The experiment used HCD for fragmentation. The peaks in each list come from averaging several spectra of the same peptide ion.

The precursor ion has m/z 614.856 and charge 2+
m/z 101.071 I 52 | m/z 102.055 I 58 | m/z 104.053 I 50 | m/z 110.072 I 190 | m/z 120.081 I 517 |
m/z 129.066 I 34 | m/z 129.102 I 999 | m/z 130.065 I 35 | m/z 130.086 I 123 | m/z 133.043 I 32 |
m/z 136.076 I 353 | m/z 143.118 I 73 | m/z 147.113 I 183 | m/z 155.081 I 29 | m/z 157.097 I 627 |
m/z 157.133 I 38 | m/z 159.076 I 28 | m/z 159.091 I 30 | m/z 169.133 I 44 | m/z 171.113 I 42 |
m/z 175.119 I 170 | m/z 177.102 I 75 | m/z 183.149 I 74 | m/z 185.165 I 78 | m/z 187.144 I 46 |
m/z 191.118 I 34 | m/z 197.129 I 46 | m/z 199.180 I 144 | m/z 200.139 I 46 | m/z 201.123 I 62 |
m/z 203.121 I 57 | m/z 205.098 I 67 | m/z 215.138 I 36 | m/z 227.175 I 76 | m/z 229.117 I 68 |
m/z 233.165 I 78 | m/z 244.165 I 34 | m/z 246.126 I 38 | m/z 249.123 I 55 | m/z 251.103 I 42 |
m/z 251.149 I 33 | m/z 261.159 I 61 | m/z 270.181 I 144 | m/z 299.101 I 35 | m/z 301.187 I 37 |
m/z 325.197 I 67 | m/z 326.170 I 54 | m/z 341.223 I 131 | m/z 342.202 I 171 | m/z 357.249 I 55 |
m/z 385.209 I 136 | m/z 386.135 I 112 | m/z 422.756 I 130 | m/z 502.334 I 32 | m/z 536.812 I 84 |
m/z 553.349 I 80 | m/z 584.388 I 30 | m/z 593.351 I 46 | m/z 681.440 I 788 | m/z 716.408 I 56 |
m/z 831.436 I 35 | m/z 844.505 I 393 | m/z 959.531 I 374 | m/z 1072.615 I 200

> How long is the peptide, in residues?
10 amino acid residues.

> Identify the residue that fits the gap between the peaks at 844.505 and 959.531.
Gap 115.026: aspartate (D), residue mass 115.027.

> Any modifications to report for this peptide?
Yes. To report: carbamylation on the N-terminus.

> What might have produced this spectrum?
{"[Carbamyl]-ILDYPARPLK": 0.99}

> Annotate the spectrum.
147.113 y1
357.249 y3
584.388 y5
681.440 y6
341.223 y6++
844.505 y7
422.756 y7++
959.531 y8
1072.615 y9
536.812 y9++
157.097 b1
270.181 b2
385.209 b3
130.086 y1-NH3
129.102 a1
201.123 internal LD-CO
229.117 internal LD
325.197 internal PAR
136.076 imm(Y)

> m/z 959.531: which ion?
The annotation at m/z 959.531 is y8, which stands for the last 8 residues (DYPARPLK), charge 1+.

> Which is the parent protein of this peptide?
Sulfite reductase [NADPH] hemoprotein beta-component (cysI, P17846), residues 367 to 376.